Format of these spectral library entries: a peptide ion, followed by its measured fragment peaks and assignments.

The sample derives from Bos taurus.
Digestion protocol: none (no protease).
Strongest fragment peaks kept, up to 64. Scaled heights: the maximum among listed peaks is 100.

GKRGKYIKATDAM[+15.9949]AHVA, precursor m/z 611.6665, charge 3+
110.07 4 imm H
129.10 22
147.11 1
200.14 1
226.15 5
259.16 1
293.19 1
326.18 1 y3
497.80 2
502.31 2
564.32 12
585.38 2
589.97 2
591.00 1
605.00 2
690.40 2 b6
730.32 1 y7
773.44 1
775.49 6 a7
781.89 1
790.93 1
803.49 9 b7
811.52 1
831.37 2 y8
838.41 1 y9-CH4SO
902.40 5 y9
931.58 11 b8
984.60 5 b9-H2O
1002.62 6 b9
1030.50 3 y10
1218.69 4 b11
1289.74 1 b12
1431.66 2
1443.80 8 b14-CH4SO
1507.80 14 b14
1552.87 3
1580.86 4 b15-CH4SO
1616.87 40 a15
1644.86 31 b15
1715.93 8 a16
1743.93 15 b16
1768.97 17
1814.97 7
1832.98 100 p
2153.64 3
2170.30 3
2218.23 5
Certainty: 99%

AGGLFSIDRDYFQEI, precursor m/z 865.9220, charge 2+
101.07 26 a2
110.07 91
120.08 100 imm F
123.09 26
129.10 32
132.10 14 y1
136.08 54 imm Y
140.12 61
186.09 30 b3
197.13 20
200.14 20
203.10 14
223.15 18
243.13 40 y2-H2O
251.15 22
258.11 14
271.17 49 a4
293.11 22
299.17 23 b4
371.19 17 y3-H2O
418.24 18
556.30 22
564.36 15
573.76 16
593.61 18
814.04 15
835.50 20
847.16 19
851.30 16
885.84 16
885.94 18
893.98 17
896.77 17
994.07 27
1000.51 22
1016.52 17
1020.32 15
1021.54 20
1021.69 14
1021.83 17
1025.46 20
1032.52 32 b10
1054.53 14
1058.20 17
1063.55 17
1066.00 20
1068.54 18
1085.49 31 y8
1096.55 18
1105.79 15
1108.08 15
1109.56 18
1109.68 15
1110.65 20
1121.58 17
1154.51 17
1182.59 15
1195.57 55 b11
1285.60 75 y10
1314.65 39 a12
1342.63 97 b12
1432.67 56 y11
1471.69 39
2255.11 88
Certainty: 99%

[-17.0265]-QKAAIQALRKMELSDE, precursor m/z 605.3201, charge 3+
129.10 4
148.06 2 y1
240.13 3 b2
263.09 2 y2
311.17 1 b3
382.21 1 b4
599.65 2
747.36 1
788.41 1
1302.65 1
1311.66 1
1319.66 5 y11
1351.74 2 b12
1427.76 2
1432.74 5 y12
1464.83 3 b13
1503.78 10 y13
1551.87 5 b14
1556.80 1 y14-H2O
1574.81 19 y14
1595.78 2
1648.88 2 b15-H2O
1666.89 23 b15
1684.90 2 y15-H2O
1795.93 5
1797.93 2
1813.94 100 p
Certainty: 99%

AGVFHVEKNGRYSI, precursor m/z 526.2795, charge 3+
101.07 1 a2
110.07 2 imm H
120.08 3 imm F
129.07 3 b2
129.10 6
132.10 1 y1
183.11 1
209.14 1 internal HV-CO
228.13 3 b3
237.13 2 internal HV
257.14 2 internal FH-CO
268.11 1
285.13 6 internal FH
384.20 5 internal VFH
413.23 1
441.22 2 internal GVFH
512.26 2 b5
513.25 1 internal FHVE
540.29 2
595.32 8 y5
611.33 2 b6
641.34 1
666.35 1 y11-H2O++
669.34 2
709.36 17 y6
740.37 3 b7
744.39 1 y13-H2O++
797.43 1
820.43 1 y7-NH3
837.46 10 y7
868.46 1 b8
948.49 2 y8-H2O
949.48 1 y8-NH3
966.50 18 y8
1048.54 1 y9-NH3
1065.57 24 y9
1089.54 2
1185.59 5 y10-NH3
1202.62 45 y10
1218.60 2
1236.61 4
1314.66 1
1317.65 1
1332.67 9 y11-NH3
1335.68 2
1349.70 79 y11
1374.69 3
1392.70 7
1427.71 2 b13-H2O
1431.74 2 y12-NH3
1445.72 5 b13
1448.76 37 y12
1463.74 9
1488.76 10 y13-NH3
1505.78 100 y13
1515.77 1
1559.80 7
1576.82 39 p
Certainty: 99%